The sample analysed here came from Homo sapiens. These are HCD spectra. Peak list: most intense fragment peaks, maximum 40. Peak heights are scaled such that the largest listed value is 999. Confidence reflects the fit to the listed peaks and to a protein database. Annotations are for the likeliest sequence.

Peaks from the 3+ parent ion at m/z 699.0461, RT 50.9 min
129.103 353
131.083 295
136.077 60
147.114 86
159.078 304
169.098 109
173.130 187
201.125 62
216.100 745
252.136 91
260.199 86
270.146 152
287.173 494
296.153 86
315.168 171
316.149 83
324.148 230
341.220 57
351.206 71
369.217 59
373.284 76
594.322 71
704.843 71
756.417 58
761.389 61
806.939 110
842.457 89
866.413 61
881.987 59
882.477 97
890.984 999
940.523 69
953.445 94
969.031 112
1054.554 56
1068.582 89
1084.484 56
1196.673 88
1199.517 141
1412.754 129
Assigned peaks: {"129.10": "y1-H2O", "131.08": "a2", "136.08": "imm(Y)", "147.11": "y1", "159.08": "b2", "169.10": "internal PA", "173.13": "internal TV-CO", "201.13": "internal TV", "216.10": "b3", "252.14": "internal PAT-H2O", "260.20": "y2", "270.15": "internal PAT", "287.17": "a4", "315.17": "b4", "369.22": "internal VPAT", "373.28": "y3", "756.42": "y12²⁺", "806.94": "y13²⁺", "842.46": "y14²⁺", "881.99": "y15-H2O²⁺", "882.48": "y15-NH3²⁺", "890.98": "y15²⁺", "940.52": "y7", "969.03": "y17²⁺", "1068.58": "y8", "1196.67": "y9", "1412.75": "y11"}
Candidate peptides: {"SAGVPATVSEKQEFYQLLK": 0.99}
Modifications: none | Molecular formula: C95H151N23O30 | Mass error: +8.0 ppm | Protein match: Ran-binding protein 6 (RANBP6, O60518) | Location: 6-24 | Protein's organism: Homo sapiens | Measured neutral mass: 2094.116 Da